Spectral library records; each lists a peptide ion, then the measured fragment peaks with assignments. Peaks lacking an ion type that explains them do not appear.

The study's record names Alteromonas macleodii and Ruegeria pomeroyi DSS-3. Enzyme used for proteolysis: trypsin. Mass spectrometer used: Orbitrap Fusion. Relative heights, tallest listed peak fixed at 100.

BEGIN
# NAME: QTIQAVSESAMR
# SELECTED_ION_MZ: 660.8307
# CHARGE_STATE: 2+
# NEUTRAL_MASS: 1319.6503
# Product m/z	Int.	label
158.0920	4	y(1)-NH3
175.1187	20	y(1)
187.1438	14	internal-TI-CO
197.1280	3	internal-TI-H2O
200.1027	7	internal-QA
202.1183	13	a(2)
212.1026	47	b(2)-H2O
213.0865	8	b(2)-NH3
215.1386	6	internal-TI
230.1131	28	b(2)
289.1323	7	y(2)-NH3
299.1710	7	internal-QAV
306.1579	4	y(2)
313.1862	7	internal-IQA
325.1864	24	b(3)-H2O
326.1677	11	b(3)-NH3
343.1967	22	b(3)
377.1954	5	y(3)
414.2337	5	internal-TIQA
453.2451	13	b(4)-H2O
454.2292	25	b(4)-NH3
464.2280	29	y(4)
480.7316	11	y(9)-H2O^2
524.2825	8	b(5)-H2O
525.2666	20	b(5)-NH3
593.2705	17	y(5)
623.3506	4	b(6)-H2O
651.8263	48	p-H2O^2
663.2790	4	y(6)-NH3
680.3018	91	y(6)
779.3700	72	y(7)
850.4072	100	y(8)
960.4545	9	y(9)-H2O
961.4410	25	y(9)-NH3
978.4655	80	y(9)
1091.5496	53	y(10)
1192.5978	9	y(11)
END
Estimated confidence: firm, 99%

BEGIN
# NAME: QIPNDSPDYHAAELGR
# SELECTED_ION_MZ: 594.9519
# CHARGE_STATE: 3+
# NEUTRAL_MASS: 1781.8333
# Product m/z	Int.	label
158.0917	3	y(1)-NH3
175.1189	10	y(1)
184.1080	6	internal-PN-CO
209.1035	3	internal-HA
212.1029	22	internal-PN
213.0868	8	internal-PD
214.1548	100	a(2)
224.1392	13	b(2)-H2O
225.1231	4	b(2)-NH3
230.0770	8	internal-ND
232.1402	7	y(2)
242.1497	15	b(2)
300.1187	4	internal-DSP
301.1291	10	internal-YH
317.1089	4	internal-NDS
327.1295	27	internal-PND
345.2242	18	y(3)
372.1664	3	internal-YHA
377.2032	15	y(7)^2
414.1617	17	internal-PNDS
458.7353	14	y(8)^2
474.2669	10	y(4)
514.5712	9	y(14)^3
545.3044	28	y(5)
564.7751	24	y(10)^2
599.2860	3	y(11)-H2O^2
608.2935	20	y(11)^2
616.3407	54	y(6)
626.2399	10	internal-PNDSPD
665.8044	7	y(12)^2
714.3137	5	y(13)-NH3^2
722.8247	12	y(13)^2
753.3995	29	y(7)
762.3455	4	y(14)-H2O^2
762.8440	6	y(14)-NH3^2
771.3539	23	y(14)^2
916.4623	22	y(8)
1031.4904	9	y(9)
1128.5431	42	y(10)
1215.5740	13	y(11)
1330.6008	10	y(12)
1444.6451	5	y(13)
END
Estimated confidence: firm, 99%

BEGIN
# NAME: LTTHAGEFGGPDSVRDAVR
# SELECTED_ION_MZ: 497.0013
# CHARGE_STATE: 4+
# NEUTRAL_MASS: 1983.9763
# Product m/z	Int.	label
158.0922	10	y(1)-NH3
175.1189	66	y(1)
185.0924	11	internal-PD-CO
187.0712	13	internal-GE
187.1441	18	a(2)
197.1285	9	b(2)-H2O
209.1046	15	internal-HA
213.0867	18	internal-PD
215.1385	12	b(2)
239.1138	25	internal-TH
322.1501	10	internal-TTH-H2O
338.8491	17	y(9)^3
340.1608	15	internal-TTH
345.2240	34	y(3)
401.7297	52	y(7)^2
459.2433	27	y(8)^2
507.7701	34	y(9)^2
536.2805	32	y(10)^2
557.2719	22	y(16)^3
557.6058	26	y(16)^3 M+1
564.7910	100	y(11)^2
599.3281	10	y(5)-NH3
638.3287	32	y(12)^2
710.3497	25	b(7)
731.3580	50	y(14)^2
766.8754	53	y(15)^2
END
Estimated confidence: firm, 99%

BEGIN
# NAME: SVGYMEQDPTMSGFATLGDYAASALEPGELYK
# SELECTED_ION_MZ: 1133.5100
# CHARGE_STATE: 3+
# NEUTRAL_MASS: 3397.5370
# Product m/z	Int.	label
284.1223	14	internal-EPG
300.1549	3	internal-GEL
310.1764	11	y(2)
379.1973	31	a(4)
387.1874	4	internal-TLGD
397.2078	16	internal-LEPG
407.1961	3	b(4)
423.2596	8	y(3)
520.2245	3	b(5)-H2O
560.2717	9	internal-PGELY
609.3193	4	y(5)
689.3586	4	y(6)-NH3
706.3755	100	y(6)
795.3350	8	b(7)
817.4063	12	y(7)-H2O
835.4194	18	y(7)
910.3546	13	b(8)
948.4945	16	y(8)
949.4945	18	y(8) M+1
1019.5378	15	y(9)
1088.5654	3	y(10)-H2O
1106.5630	20	y(10)
1177.6062	18	y(11)
1239.4990	4	b(11)
1248.6498	14	y(12)
1383.5419	4	b(13)
1583.7330	9	y(15)
1684.7280	4	b(16)-H2O
END
Estimated confidence: good, 90%

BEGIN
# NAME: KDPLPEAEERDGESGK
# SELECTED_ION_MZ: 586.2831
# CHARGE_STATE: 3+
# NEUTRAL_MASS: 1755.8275
# Product m/z	Int.	label
183.1490	33	internal-PL-CO
185.0921	4	internal-DP-CO
186.1235	2	y(2)-H2O
204.1341	6	y(2)
211.1438	12	internal-PL
213.0867	9	internal-DP
226.1183	20	b(2)-H2O
227.1022	19	b(2)-NH3
244.1288	20	b(2)
291.1657	13	y(3)
298.1399	4	internal-PEA
326.1703	4	internal-DPL
341.1817	2	b(3)
427.1820	2	internal-PEAE
439.2033	5	y(8)^2
454.2660	5	b(4)
477.2305	5	y(5)
539.2429	8	y(10)^2
580.6089	3	p-NH3^3
603.7647	4	y(11)^2
643.2849	7	y(12)-H2O^2
652.2905	100	y(12)^2
708.8320	10	y(13)^2
748.3538	5	y(7)
757.3590	23	y(14)^2
814.8726	5	y(15)^2
877.4005	5	y(8)
1006.4424	4	y(9)
1077.4794	12	y(10)
1188.5088	2	y(11)-H2O
1206.5204	6	y(11)
1285.5664	3	y(12)-H2O
1286.5620	3	y(12)-H2O M+1
1303.5743	40	y(12)
1416.6705	2	y(13)
END
Estimated confidence: firm, 99%